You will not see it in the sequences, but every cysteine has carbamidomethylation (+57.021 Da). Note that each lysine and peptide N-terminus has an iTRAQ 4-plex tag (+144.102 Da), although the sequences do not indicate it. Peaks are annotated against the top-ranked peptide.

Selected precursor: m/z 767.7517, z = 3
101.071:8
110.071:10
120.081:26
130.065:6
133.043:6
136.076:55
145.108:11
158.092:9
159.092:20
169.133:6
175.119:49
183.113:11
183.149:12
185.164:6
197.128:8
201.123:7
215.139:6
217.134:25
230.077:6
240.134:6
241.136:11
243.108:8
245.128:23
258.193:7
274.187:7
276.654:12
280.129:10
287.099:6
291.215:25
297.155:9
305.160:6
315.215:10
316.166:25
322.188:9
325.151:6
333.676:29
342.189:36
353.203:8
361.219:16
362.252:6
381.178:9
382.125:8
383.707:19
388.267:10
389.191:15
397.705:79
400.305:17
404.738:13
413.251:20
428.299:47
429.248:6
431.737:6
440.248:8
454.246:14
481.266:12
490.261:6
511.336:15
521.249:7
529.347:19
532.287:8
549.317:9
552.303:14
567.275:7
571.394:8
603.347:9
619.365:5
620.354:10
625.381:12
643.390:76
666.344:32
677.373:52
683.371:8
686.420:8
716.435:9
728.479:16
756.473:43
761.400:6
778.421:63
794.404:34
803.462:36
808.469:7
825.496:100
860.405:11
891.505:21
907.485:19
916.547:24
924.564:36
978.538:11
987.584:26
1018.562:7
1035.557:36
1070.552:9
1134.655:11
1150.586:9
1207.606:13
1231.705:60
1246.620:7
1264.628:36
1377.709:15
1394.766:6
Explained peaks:
- y1, 175.119
- y2, 274.187
- y3, 361.219
- y4, 490.261
- y5, 603.347
- y6, 716.435
- y7, 803.462
- y8, 916.547
- y9, 987.584
- y10, 1134.655
- y11, 1231.705
- y12, 1394.766
- b2, 353.203
- b3, 481.266
- b3²⁺, 241.136
- b4, 552.303
- b4²⁺, 276.654
- b5, 666.344
- b5²⁺, 333.676
- b6, 794.404
- b6²⁺, 397.705
- b7, 907.485
- b7²⁺, 454.246
- b8, 1070.552
- y1-NH3, 158.092
- b6-NH3²⁺, 389.191
- b9-NH3, 1150.586
- internal PFA, 316.166
- internal PFAI, 429.248
- imm Q, 101.071
- imm H, 110.071
- imm F, 120.081
- imm Y, 136.076
- cleaved tag, 145.108
Peptide candidates:
  AHQANQLYPFAISLIESVR	99%
Mods: only the fixed ones
Formula: C102[13C]3H165N28[15N]O29
Matched intensity: 39%
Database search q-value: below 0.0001
Source protein: Cytoplasmic dynein 1 heavy chain 1 (Dync1h1, Q9JHU4)
Taxon: Mus musculus
Order taken from the database: A1-H2

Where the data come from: This one is from Mus musculus. The sample: material: sperm; itraq mix: Cmtm4 knockout and wild type. Protease for the digest: trypsin. Spectrometer: Q Exactive.